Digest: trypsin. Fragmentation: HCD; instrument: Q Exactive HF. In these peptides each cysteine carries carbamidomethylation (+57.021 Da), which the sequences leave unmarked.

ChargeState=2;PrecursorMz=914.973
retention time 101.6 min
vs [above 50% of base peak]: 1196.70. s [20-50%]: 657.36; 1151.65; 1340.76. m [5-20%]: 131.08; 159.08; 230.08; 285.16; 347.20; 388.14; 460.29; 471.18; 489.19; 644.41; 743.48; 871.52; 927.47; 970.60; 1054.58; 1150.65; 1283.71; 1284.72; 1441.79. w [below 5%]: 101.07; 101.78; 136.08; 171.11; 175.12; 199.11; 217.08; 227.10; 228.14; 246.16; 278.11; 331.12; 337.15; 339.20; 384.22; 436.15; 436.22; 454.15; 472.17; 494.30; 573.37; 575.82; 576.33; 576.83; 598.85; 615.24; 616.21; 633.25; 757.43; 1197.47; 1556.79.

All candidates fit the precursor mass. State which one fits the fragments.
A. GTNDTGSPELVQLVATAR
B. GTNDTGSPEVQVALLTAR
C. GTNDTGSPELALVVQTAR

The peptide is GTNDTGSPEVQVALLTAR (B).

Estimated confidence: very high
Explained peaks: y11 (1196.70) | y13 (1340.76) | y8 (871.52) | y6 (644.41) | y3 (347.20) | y12 M+1 (1284.72) | y9 (970.60) | b4 (388.14) | y12 (1283.71) | b2 (159.08) | int ND (230.08) | y7 (743.48) | y4 (460.29) | a2 (131.08) | b5 (489.19) | y14 (1441.79) | b5-H2O (471.18) | y11^2+ (598.85) | b7 (633.25) | y2 (246.16) | y5 (573.37) | int TND (331.12) | b7-H2O (615.24) | int VQ (228.14) | b5-NH3 (472.17) | int PE (227.10) | int DT (217.08) | Imm-Q (101.07) | y1 (175.12) | b7-NH3 (616.21) | int VA (171.11) | int PE-CO (199.11)